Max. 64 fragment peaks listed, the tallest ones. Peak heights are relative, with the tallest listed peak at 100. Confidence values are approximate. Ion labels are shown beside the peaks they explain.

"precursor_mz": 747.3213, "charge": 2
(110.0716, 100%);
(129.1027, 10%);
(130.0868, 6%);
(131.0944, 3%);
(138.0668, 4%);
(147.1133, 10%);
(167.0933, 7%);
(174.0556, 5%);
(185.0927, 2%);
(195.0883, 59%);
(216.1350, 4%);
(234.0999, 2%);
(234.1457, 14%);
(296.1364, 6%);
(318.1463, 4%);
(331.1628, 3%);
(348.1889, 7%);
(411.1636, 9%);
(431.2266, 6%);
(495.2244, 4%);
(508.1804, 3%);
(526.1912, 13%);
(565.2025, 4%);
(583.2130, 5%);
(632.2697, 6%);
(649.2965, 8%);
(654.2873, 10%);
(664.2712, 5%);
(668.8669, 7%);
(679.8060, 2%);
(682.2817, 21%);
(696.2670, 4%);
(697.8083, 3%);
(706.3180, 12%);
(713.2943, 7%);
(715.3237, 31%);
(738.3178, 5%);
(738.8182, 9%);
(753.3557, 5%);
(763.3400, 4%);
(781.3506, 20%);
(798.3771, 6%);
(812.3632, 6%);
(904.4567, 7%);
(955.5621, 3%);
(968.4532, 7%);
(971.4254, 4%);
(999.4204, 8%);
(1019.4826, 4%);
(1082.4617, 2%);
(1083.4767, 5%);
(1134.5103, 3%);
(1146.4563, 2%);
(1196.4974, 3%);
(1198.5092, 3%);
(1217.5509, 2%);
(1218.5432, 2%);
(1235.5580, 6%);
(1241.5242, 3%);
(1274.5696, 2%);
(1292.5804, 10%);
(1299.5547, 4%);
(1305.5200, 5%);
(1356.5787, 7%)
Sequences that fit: no reliable match
Neutral mass: 1492.628 Da

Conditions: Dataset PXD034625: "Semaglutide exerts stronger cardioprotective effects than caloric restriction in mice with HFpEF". The sample material stems from Mus musculus. Aged female mice were fed a high-fat diet with angiotensin II infusion to model HFpEF, then treated with semaglutide, vehicle or pair feeding, and compared with chow controls. Left ventricle and plasma proteomes were measured. Experimental condition: material: blood plasma. Digest: trypsin. The experiment used HCD for fragmentation.